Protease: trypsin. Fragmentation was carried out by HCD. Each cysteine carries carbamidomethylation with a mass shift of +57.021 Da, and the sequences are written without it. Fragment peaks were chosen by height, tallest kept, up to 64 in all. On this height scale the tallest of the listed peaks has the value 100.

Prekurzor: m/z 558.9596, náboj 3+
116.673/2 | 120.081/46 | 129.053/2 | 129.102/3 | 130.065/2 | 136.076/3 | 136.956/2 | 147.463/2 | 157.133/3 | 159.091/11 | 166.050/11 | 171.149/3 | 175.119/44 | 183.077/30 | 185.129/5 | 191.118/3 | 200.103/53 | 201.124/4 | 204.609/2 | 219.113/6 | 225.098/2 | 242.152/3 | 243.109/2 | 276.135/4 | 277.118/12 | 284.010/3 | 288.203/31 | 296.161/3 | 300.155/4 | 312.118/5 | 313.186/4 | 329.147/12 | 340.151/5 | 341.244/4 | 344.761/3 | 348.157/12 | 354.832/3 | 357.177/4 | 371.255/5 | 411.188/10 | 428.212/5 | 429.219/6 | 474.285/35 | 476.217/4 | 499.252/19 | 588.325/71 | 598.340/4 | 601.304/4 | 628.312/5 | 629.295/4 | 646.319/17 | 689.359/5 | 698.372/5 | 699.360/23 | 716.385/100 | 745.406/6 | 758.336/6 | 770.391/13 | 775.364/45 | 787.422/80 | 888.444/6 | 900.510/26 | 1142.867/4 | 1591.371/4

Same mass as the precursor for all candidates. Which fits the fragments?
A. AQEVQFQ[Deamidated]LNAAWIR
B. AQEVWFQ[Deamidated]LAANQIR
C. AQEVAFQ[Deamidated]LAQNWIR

Answer C: AQEVAFQ[Deamidated]LAQNWIR.

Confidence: 99%
Matched peaks: imm(F) at 120.081, int. LA-CO at 157.133, imm(W) at 159.091, y1 at 175.119, b2-NH3 at 183.077, int. LA at 185.129, int. AF-CO at 191.118, b2 at 200.103, int. AF at 219.113, int. QN at 243.109, int. FQ[Deamidated] at 277.118, y2 at 288.203, int. EVA at 300.155, b3-NH3 at 312.118, int. LAQ at 313.186, b3 at 329.147, int. AFQ[Deamidated] at 348.157, int. QEV at 357.177, b4-NH3 at 411.188, b4 at 428.212, y3 at 474.285, b5 at 499.252, y4 at 588.325, b6-H2O at 628.312, b6-NH3 at 629.295, b6 at 646.319, y5-NH3 at 699.360, y5 at 716.385, b7-NH3 at 758.336, y6-NH3 at 770.391, b7 at 775.364, y6 at 787.422, b8 at 888.444, y7 at 900.510